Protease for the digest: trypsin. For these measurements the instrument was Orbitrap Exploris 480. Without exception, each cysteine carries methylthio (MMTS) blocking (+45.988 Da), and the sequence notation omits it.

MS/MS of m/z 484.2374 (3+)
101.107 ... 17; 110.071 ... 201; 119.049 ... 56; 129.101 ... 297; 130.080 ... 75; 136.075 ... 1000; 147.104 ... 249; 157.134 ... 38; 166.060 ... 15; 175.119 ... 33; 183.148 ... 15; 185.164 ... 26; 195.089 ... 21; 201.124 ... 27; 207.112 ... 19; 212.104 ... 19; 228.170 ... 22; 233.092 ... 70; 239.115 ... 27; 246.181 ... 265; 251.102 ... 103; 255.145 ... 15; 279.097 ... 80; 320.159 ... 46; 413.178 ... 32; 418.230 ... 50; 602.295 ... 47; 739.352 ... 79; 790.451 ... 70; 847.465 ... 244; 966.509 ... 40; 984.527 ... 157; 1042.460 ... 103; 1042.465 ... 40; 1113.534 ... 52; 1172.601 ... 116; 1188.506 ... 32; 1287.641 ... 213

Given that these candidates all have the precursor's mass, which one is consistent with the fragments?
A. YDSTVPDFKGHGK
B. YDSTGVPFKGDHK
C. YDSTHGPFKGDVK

Choice C (YDSTHGPFKGDVK).

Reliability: secure
Fragment annotation: imm(K) (101.107); imm(H) (110.071); y1-H2O (129.101); imm(Y) (136.075); HG internal (195.089); y2-H2O (228.170); TH internal (239.115); y2 (246.181); a2 (251.102); b2 (279.097); y4 (418.230); y7 (790.451); y8 (847.465); y9-H2O (966.509); y9 (984.527); y11 (1172.601); b11-NH3 (1188.506); y12 (1287.641)